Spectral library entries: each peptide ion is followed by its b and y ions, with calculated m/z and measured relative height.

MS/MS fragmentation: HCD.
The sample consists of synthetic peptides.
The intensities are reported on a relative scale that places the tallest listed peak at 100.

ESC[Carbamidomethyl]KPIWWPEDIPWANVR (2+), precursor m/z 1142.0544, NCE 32
* 175.119|4 "y1"
* 274.187|3 "y2"
* 377.113|8 "b3"
* 388.230|4 "y3"
* 459.267|4 "y4"
* 505.208|4 "b4"
* 602.260|6 "b5"
* 715.344|8 "b6"
* 742.399|33 "y6"
* 855.484|48 "y7"
* 901.424|7 "b7"
* 954.002|5 "y15 2+"
* 970.510|6 "y8"
* 1087.503|8 "b8"
* 1099.553|4 "y9"
* 1196.606|100 "y10"
* 1382.685|43 "y11"
* 1568.765|27 "y12"
* 1681.849|4 "y13"
* 1778.901|40 "y14"

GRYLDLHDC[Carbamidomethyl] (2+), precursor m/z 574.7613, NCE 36
* 179.048|8 "y1"
* 214.130|5 "b2"
* 294.075|14 "y2"
* 377.193|4 "b3"
* 428.227|9 "b7 2+"
* 431.134|17 "y3"
* 485.741|13 "b8 2+"
* 490.277|3 "b4"
* 544.218|6 "y4"
* 605.304|100 "b5"
* 659.245|3 "y5"
* 718.388|55 "b6"
* 855.447|7 "b7"
* 970.474|4 "b8"

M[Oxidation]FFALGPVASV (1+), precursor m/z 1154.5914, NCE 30
* 276.155|17 "y3"
* 295.111|69 "b2"
* 442.180|100 "b3"
* 472.277|71 "y5"
* 513.217|62 "b4"
* 529.298|49 "y6"
* 626.301|21 "b5"
* 642.382|18 "y7"
* 683.322|16 "b6"
* 713.419|8 "y8"
* 879.443|8 "b8"

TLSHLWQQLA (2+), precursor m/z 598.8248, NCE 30
* 203.139|48 "y2"
* 215.139|25 "b2"
* 331.198|8 "y3"
* 433.730|60 "b7 2+"
* 439.230|15 "b4"
* 497.759|46 "b8 2+"
* 552.314|37 "b5"
* 554.301|7 "b9 2+"
* 738.393|34 "b6"
* 866.452|77 "b7"
* 994.510|100 "b8"

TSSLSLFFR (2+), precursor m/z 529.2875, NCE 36
* 175.119|13 "y1"
* 189.087|13 "b2"
* 276.119|6 "b3"
* 322.187|6 "y2"
* 469.256|20 "y3"
* 582.340|21 "y4"
* 669.372|100 "y5"
* 782.456|21 "y6"
* 869.488|47 "y7"
* 956.520|10 "y8"